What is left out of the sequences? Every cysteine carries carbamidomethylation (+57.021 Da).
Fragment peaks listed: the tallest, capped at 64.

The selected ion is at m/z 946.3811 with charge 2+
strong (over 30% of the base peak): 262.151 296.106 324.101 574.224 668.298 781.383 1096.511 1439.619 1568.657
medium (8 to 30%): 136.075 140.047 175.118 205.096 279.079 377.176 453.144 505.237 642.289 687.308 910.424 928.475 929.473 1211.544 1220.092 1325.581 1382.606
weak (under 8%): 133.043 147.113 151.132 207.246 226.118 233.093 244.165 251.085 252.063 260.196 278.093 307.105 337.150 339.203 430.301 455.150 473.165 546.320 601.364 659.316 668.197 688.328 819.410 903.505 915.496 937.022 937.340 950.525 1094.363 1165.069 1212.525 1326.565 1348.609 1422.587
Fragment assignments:
175.118 y(1) +R
262.151 y(2) +S
377.176 y(3) +D
505.237 y(4) +Q
668.298 y(5) +Y
781.383 y(6) +I
910.424 y(7) +E
1096.511 y(8) +W
1211.544 y(9) +D
1325.581 y(10) +N
1382.606 y(11) +G
1439.619 y(12) +G
1568.657 y(13) +E
324.101 b(2) +CY
453.144 b(3) +E
1422.587 y(12)-NH3
1094.363 b(9)-NH3
133.043 a(1)
296.106 a(2)
136.075 immonium Y
Interpretation: CYEGGNDWEIYQDSR
Probability: 0.99
Mods: only the fixed ones
Monoisotopic mass: 1890.7479 Da
Mass error: -0.1 ppm
Explained intensity: 69%
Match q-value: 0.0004
Source protein: Phosphomannomutase (NEMVEDRAFT_v1g159761, A7RKH5)
Organism: Nematostella vectensis

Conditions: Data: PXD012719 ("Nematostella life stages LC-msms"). Sampled organism(s): Nematostella vectensis. Digest: trypsin. Measurements were performed with Q Exactive as the instrument. Fragments with a clear isotope pattern were recalculated as singly charged ions.